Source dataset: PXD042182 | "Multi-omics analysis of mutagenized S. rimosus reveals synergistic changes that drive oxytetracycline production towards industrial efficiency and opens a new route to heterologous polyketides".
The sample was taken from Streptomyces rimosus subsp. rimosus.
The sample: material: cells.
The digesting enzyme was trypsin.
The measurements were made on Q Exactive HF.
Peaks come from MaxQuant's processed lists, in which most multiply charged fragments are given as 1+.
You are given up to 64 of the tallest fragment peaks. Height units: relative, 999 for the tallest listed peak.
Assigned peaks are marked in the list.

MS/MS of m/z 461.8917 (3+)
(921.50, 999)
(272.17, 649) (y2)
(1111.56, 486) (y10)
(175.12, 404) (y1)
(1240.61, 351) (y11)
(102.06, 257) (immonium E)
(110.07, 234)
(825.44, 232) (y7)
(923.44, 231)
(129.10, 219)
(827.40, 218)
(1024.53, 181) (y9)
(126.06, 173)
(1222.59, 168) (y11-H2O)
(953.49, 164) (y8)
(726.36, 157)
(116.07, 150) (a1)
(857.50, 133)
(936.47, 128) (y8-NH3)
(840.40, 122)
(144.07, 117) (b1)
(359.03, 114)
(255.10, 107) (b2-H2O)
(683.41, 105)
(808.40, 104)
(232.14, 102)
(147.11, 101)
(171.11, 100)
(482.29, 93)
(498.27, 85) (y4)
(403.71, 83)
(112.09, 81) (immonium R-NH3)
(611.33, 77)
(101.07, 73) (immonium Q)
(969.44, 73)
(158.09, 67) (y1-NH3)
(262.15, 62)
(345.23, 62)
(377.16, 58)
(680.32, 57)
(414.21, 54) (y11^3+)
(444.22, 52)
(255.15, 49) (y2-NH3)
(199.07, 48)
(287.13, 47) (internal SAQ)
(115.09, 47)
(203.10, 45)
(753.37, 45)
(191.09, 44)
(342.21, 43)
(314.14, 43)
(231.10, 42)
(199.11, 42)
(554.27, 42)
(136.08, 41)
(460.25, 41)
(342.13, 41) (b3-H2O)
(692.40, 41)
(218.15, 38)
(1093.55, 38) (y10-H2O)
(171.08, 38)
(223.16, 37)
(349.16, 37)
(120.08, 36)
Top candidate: (+42.01)-TESAQGNRPEPR (prob. 99%)
Elemental formula: C55H90N20O22
Monoisotopic mass: 1382.6539 Da
Error: -0.4 ppm
Intensity explained: 47%
Bond coverage: 8 of 11
Protein match: Alkaline shock protein 23 (SRIMR7_31900, A0ABY3Z9P9)
Species: Streptomyces rimosus
Neutral mass: 1382.653 Da